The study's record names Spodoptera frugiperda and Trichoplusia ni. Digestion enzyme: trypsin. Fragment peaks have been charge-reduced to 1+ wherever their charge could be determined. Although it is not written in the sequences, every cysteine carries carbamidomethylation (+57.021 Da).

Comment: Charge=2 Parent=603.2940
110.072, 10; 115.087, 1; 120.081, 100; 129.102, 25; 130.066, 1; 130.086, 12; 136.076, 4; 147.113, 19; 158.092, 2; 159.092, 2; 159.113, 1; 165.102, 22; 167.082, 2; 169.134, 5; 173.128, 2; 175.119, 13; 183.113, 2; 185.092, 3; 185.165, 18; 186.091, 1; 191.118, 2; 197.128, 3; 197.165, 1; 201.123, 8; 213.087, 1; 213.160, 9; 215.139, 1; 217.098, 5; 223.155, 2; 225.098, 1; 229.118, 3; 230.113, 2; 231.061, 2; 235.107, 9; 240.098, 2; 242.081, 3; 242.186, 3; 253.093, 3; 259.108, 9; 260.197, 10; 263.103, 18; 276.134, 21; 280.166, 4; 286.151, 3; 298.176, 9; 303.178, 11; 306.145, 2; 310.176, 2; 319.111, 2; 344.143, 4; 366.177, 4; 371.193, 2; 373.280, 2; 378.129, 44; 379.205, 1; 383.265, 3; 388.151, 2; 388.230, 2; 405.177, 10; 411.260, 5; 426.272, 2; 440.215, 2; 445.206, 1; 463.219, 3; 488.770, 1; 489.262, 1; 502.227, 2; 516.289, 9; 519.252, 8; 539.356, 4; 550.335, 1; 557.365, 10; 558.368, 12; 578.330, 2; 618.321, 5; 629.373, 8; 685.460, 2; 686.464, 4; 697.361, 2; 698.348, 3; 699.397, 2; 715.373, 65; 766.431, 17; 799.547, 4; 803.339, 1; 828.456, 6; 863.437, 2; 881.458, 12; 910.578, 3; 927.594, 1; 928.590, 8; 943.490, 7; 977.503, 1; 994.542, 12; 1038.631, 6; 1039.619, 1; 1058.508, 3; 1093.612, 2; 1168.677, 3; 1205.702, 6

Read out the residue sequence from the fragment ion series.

The precursor's neutral mass is 1204.573 Da, given m/z 603.2940 and charge 2+.

The y ions, taken from the C-terminus, build up from water plus a proton (19.018):
y1 175.119: +156.101 = R
y2 303.178: +128.059 = Q
y4 519.252: +216.074 = a gap that fits D + T, or E + S (order open)
y5 618.321: +99.069 = V
y6 715.373: +97.052 = P
y7 828.456: +113.083 = L/I
y8 943.490: +115.034 = D
y9 1058.508: +115.018 = D
MH+ minus the last y ion: 147.07 = F

We read the b series from the N-terminus, starting from a proton (1.007):
b2 263.103: +262.096 = a gap that fits D + F, or M + M (order open)
b3 378.129: +115.026 = D

Putting the steps together: FDDLPV<gap 216.074>QR. This is not a full sequence. Leu and Ile weigh the same, so both are written L.

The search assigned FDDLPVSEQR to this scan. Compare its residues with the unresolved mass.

216.074: SE, 216.075 by calculation
Total: 1204.572 Da calculated, 1204.573 Da from the precursor.

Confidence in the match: 0.99
Peak assignments: 120.08 is imm F, 158.09 is y1-NH3, 169.13 is internal PV-CO, 175.12 is y1, 197.13 is internal PV, 201.12 is internal DL-CO, 229.12 is internal DL, 231.06 is internal DD, 235.11 is a2, 263.10 is b2, 286.15 is y2-NH3, 303.18 is y2, 344.14 is internal DDL, 378.13 is b3, 502.23 is y4-NH3, 519.25 is y4, 618.32 is y5, 697.36 is y6-H2O, 698.35 is y6-NH3, 715.37 is y6, 828.46 is y7, 943.49 is y8, 1058.51 is y9